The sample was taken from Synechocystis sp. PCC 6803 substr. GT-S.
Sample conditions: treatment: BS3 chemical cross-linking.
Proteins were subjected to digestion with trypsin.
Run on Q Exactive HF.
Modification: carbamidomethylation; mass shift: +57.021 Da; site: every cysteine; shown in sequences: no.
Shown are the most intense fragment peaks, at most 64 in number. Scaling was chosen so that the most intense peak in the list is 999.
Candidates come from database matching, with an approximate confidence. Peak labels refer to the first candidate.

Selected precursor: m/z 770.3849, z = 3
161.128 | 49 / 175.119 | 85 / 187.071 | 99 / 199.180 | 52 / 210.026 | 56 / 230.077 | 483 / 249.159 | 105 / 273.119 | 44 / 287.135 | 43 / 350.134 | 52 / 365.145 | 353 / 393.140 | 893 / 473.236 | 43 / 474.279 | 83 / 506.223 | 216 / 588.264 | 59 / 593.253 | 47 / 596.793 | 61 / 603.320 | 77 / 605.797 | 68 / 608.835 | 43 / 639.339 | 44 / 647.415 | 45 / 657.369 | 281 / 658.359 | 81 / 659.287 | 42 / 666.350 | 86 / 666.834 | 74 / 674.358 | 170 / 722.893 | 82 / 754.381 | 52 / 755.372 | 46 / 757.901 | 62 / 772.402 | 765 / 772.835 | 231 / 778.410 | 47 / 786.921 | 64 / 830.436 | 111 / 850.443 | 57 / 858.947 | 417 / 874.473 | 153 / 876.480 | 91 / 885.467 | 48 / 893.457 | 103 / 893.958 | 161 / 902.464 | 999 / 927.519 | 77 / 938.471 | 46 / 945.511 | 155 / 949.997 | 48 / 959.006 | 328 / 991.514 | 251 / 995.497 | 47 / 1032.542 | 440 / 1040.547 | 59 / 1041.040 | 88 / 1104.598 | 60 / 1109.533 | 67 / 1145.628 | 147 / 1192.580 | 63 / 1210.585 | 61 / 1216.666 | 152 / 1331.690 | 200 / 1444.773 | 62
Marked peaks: 175.119 y1 | 474.279 y4 | 603.320 y5 | 674.358 y6 | 874.473 y8 | 945.511 y9 | 1032.542 y10 | 1145.628 y11 | 1216.666 y12 | 608.835 y12++ | 1331.690 y13 | 666.350 y13++ | 1444.773 y14 | 722.893 y14++ | 786.921 y15++ | 830.436 y16++ | 858.947 y17++ | 902.464 y18++ | 959.006 y19++ | 230.077 b2 | 393.140 b3 | 506.223 b4 | 593.253 b5 | 778.410 y15-NH3++ | 893.457 y18-H2O++ | 893.958 y18-NH3++ | 949.997 y19-H2O++ | 365.145 a3 | 187.071 int(DA) | 273.119 int(GSQ)
Putative IDs:
  [+43.0058]-GEYLSGSQLDALSATVAEGNKR (prob. 85%)
  another sequence or form (prob. 15%)
Chemical formula: C96H157N29O37; Calculated mass: 2308.1295 Da; Error: +1.5 ppm; Matched intensity: 66%; From protein: C-phycocyanin beta subunit (cpcB, Q54714); Location: 16-37; Organism: Synechocystis sp.; Observed mass: 2308.133 Da